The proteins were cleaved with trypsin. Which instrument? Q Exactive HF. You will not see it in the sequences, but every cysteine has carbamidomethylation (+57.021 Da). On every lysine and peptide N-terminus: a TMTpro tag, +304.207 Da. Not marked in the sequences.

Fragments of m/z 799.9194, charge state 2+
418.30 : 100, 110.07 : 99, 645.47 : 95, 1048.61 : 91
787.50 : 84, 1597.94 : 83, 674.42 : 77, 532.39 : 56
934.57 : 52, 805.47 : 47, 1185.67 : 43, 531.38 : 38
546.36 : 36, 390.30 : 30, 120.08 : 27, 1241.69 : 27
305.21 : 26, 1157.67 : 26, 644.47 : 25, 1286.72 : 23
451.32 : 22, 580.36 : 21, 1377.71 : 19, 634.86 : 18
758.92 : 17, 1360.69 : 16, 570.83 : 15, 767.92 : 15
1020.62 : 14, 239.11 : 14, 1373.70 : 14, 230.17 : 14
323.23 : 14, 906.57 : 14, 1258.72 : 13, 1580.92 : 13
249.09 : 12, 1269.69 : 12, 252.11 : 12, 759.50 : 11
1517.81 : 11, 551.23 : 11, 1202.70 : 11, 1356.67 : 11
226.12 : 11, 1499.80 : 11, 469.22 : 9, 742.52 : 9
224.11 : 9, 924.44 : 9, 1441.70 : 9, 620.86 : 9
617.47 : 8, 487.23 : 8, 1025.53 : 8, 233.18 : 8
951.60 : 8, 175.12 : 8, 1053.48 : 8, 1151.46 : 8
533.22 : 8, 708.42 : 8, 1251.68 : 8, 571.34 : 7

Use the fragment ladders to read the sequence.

Precursor neutral mass is 1597.824 Da (m/z 799.9194, charge state 2+).

From the N-terminus, the b series, with one proton (1.007) as its origin:
b1 418.30: +417.29 = L/I with the terminal +304.21
b2 546.36: +128.06 = Q
b3 674.42: +128.06 = Q
b4 787.50: +113.08 = L/I
b5 934.57: +147.07 = F
b6 1048.61: +114.04 = N
b7 1185.67: +137.06 = H
b8 1286.72: +101.05 = T
From the final b ion to the whole peptide (MH+ minus water): 294.10 = possibly F + M(+15.99), or M + Y (order not shown)

The steps fix LQQLFNHT<294.10>, where a mass stands for residues that they leave open. L is written for L/I.

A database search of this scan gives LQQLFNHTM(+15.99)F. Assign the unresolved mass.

- M(+15.99)F: calculated 294.104, observed 294.10
The peptide's calculated mass is 1597.825 Da.

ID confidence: confident, 99%
Peak identities: 551.23 [y4], 1053.48 [y8], 418.30 [b1 +L], 546.36 [b2 +Q], 674.42 [b3 +Q], 787.50 [b4 +L], 934.57 [b5 +F], 1048.61 [b6 +N], 1185.67 [b7 +H], 1286.72 [b8 +T], 487.23 [y4-64], 533.22 [y4-18], 1269.69 [b8-17], 634.86 [b8-18^2], 390.30 [a1], 759.50 [a4], 906.57 [a5], 1020.62 [a6], 1157.67 [a7], 1258.72 [a8], 767.92 [p-64^2], 224.11 [internal-NH-28], 239.11 [internal-HT], 249.09 [internal-TM(+15.99)], 252.11 [internal-NH], 110.07 [immonium H], 120.08 [immonium F], 305.21 [tag ion]